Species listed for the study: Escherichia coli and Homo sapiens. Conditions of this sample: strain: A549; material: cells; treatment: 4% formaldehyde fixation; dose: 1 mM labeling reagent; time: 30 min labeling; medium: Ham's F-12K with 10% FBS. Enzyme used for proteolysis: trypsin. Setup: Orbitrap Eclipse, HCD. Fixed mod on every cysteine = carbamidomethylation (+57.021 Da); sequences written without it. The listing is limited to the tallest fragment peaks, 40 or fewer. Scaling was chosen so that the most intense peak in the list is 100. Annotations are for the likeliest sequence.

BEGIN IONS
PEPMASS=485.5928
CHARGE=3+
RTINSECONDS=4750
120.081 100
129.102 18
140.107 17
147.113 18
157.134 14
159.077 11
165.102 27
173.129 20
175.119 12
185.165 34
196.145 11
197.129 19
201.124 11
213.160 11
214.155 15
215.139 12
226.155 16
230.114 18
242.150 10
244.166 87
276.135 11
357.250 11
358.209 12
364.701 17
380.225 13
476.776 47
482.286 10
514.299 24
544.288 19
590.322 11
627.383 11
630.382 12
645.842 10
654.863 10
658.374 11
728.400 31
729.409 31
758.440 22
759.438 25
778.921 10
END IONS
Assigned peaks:
120.081  imm F
244.166  y2
129.102  y1-H2O
147.113  y1
226.155  y2-H2O
276.135  b2
590.322  y10++
357.250  y3
645.842  y11-NH3++
482.286  y8++
Hits:
  FQDTDGK[+56.0262]HLLPK 40%
Neutral mass: 1453.757 Da